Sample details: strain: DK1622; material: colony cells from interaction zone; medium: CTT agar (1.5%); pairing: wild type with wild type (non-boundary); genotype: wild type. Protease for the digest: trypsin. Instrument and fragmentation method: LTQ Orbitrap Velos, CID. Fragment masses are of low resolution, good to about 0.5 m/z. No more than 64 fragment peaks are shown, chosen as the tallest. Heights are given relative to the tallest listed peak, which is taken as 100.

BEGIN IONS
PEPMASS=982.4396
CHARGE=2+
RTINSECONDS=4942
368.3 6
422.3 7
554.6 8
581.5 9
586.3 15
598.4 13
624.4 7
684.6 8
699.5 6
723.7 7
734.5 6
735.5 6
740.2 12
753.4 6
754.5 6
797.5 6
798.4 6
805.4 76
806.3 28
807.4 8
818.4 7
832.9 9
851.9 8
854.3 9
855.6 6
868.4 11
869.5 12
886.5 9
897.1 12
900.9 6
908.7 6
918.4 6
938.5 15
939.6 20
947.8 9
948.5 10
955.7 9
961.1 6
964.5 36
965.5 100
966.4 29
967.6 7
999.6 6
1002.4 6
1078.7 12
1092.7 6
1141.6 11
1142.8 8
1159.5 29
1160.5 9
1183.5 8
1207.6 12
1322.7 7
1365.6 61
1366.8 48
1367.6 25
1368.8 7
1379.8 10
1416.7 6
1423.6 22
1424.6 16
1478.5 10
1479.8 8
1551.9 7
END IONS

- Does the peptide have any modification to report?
  Yes. Reportable: carbamidomethylation on C10 and carbamidomethylation on C12.

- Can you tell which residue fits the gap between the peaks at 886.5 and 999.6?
  The residue mass of leucine or isoleucine (L/I) is 113.1, which matches the gap of 113.1.

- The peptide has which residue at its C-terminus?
  Lysine, i.e. K.

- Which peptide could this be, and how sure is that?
  LDALQTDELC[Carbamidomethyl]PC[Carbamidomethyl]NWTK
Conf.: very strong, 99%

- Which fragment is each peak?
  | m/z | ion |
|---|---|
| 965.5 | y7 |
| 805.4 | y6 |
| 966.4 | y7 isotope |
| 1159.5 | b10 |
| 806.3 | y6 isotope |
| 1423.6 | y11 |
| 1424.6 | y11 isotope |
| 1078.7 | y8 |
| 1207.6 | y9 |
| 1141.6 | b10-H2O |
| 868.4 | b8-H2O or y14^2+ |
| 948.5 | y7-NH3 |
| 886.5 | b8 |
| 1160.5 | b10 isotope |
| 832.9 | y13^2+ |
| 1142.8 | b10-H2O isotope |
| 1322.7 | y10 |
| 624.4 | b6-H2O |
| 1416.7 | b12 |
| 999.6 | b9 |